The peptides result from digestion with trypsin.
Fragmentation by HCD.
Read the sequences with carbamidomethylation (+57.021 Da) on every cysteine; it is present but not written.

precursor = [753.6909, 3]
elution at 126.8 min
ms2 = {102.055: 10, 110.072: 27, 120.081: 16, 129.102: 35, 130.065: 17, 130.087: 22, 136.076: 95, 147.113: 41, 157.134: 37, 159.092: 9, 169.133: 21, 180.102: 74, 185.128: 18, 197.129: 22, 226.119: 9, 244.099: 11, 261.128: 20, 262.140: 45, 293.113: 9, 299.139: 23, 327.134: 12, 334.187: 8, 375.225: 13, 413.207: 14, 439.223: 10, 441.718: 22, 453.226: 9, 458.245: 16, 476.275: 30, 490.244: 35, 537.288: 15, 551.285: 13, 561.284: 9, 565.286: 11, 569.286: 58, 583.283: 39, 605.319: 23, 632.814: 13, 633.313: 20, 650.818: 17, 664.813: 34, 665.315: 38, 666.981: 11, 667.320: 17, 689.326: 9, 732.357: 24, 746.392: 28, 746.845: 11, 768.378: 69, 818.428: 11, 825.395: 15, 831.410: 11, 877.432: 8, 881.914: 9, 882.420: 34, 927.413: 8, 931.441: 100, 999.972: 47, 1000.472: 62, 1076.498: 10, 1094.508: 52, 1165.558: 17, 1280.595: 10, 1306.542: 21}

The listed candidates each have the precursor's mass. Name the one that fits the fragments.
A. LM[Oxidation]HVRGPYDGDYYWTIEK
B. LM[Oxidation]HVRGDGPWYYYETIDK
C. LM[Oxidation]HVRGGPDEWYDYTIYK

Candidate B, LM[Oxidation]HVRGDGPWYYYETIDK. Number of matched b and y ions: 5 for A, 21 for B and 8 for C.

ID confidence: high, 99%
Fragment ions:
m/z 147.113: y1 +K
m/z 262.140: y2 +D
m/z 375.225: y3 +I
m/z 476.275: y4 +T
m/z 605.319: y5 +E
m/z 768.378: y6 +Y
m/z 931.441: y7 +Y
m/z 1094.508: y8 +Y
m/z 1280.595: y9 +W
m/z 689.326: y10(2+) +P
m/z 881.914: y14(2+)
m/z 999.972: y16(2+) +HV
m/z 666.981: y16(3+)
m/z 261.128: b2 +LM[Oxidation]
m/z 825.395: b7
m/z 413.207: b7(2+)
m/z 882.420: b8 +G
m/z 441.718: b8(2+)
m/z 490.244: b9(2+) +P
m/z 1165.558: b10 +W
m/z 583.283: b10(2+)
m/z 664.813: b11(2+) +Y
m/z 129.102: y1-H2O
m/z 130.087: y1-NH3
m/z 1076.498: y8-H2O
m/z 197.129: b2-CH4SO
m/z 334.187: b3-CH4SO
m/z 818.428: b8-CH4SO
m/z 732.357: precursor-CH4SO(3+)
m/z 293.113: internal YE
m/z 299.139: internal YY-CO
m/z 327.134: internal YY
m/z 102.055: imm. E
m/z 110.072: imm. H
m/z 136.076: imm. Y
m/z 159.092: imm. W
m/z 665.315: b11(2+) 13C
m/z 667.320: y16(3+) 13C
m/z 1000.472: y16(2+) 13C